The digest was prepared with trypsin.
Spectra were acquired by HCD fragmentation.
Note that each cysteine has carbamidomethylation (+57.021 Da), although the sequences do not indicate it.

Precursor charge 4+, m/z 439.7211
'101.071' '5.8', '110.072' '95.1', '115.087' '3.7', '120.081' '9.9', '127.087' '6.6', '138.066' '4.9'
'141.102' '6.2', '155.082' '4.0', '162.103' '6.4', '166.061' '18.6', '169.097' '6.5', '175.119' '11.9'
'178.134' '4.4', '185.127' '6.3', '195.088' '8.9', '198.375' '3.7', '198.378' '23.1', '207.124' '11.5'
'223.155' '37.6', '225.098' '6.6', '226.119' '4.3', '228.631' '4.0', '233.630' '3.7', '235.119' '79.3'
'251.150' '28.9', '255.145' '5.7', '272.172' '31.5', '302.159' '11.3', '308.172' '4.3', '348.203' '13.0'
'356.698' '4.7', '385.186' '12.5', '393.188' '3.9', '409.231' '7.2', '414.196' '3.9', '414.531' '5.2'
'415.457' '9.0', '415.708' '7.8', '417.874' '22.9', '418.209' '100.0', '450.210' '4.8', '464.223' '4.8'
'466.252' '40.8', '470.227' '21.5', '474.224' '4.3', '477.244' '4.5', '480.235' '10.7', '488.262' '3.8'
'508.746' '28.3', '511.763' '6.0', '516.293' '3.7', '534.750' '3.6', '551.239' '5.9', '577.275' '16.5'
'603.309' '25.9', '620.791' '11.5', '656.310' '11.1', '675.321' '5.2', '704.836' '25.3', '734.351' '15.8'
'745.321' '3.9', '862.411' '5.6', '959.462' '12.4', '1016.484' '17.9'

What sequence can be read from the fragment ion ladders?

The 4+ precursor ion, m/z 439.7211, has neutral mass 1754.855 Da.

y ladder, read from the C-terminal end, beginning with water plus a proton (19.018):
y1 175.119: +156.101 = R
y2 272.172: +97.053 = P
y3 409.231: +137.059 = H
y4 466.252: +57.021 = G
y5 603.309: +137.057 = H
y6 734.351: +131.042 = M
y7 862.411: +128.060 = Q
y8 959.462: +97.051 = P
y9 1016.484: +57.022 = G
The gap from the last y ion to the whole peptide (MH+) is 739.38, which corresponds to an open gap

Series: b; read from: N-terminus; start: a proton (1.007):
b2 235.119: +234.112 = possibly A + Y, or F + S, or H + P
b3 348.203: +113.084 = L/I
b5 516.293: +168.090 = possibly A + P

b 516.293 plus y 1016.484 differs from the neutral mass plus two protons by 224.09 = possibly H + S

From these steps alone: <gap 234.112>L<gap 168.090><gap 224.09>GPQMHGHPR. L = Leu or Ile.

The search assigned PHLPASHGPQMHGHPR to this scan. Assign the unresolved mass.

Gap 234.112 -> PH (234.112)
Gap 168.090 -> PA (168.090)
Gap 224.09 -> SH (224.091)
The peptide's calculated mass is 1754.854 Da.

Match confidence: very high, 99%
Assignments:
imm H: 110.072
b2: 235.119
y4: 466.252
HL-28 internal: 223.155
y2: 272.172
HL internal: 251.150
y9(2+): 508.746
y5: 603.309
y13(2+): 704.836
y13(3+): 470.227
y9: 1016.484
y6: 734.351
b3: 348.203
y8: 959.462
y1: 175.119
a2: 207.124
y11(2+): 620.791
y5(2+): 302.159
y12(2+): 656.310
y8(2+): 480.235
y15(4+): 415.457
HG internal: 195.088
y15(4+) iso1: 415.708
y3: 409.231
GP-28 internal: 127.087
SH internal: 225.098
PA internal: 169.097
PA-28 internal: 141.102
b10(2+): 511.763
PQMHG internal: 551.239
imm Q: 101.071
y2-17: 255.145
y7: 862.411
y11(3+) iso1: 414.531
PASHG internal: 450.210
PQ internal: 226.119
GP internal: 155.082
PASH internal: 393.188
y11(3+): 414.196
b5: 516.293
y4(2+): 233.630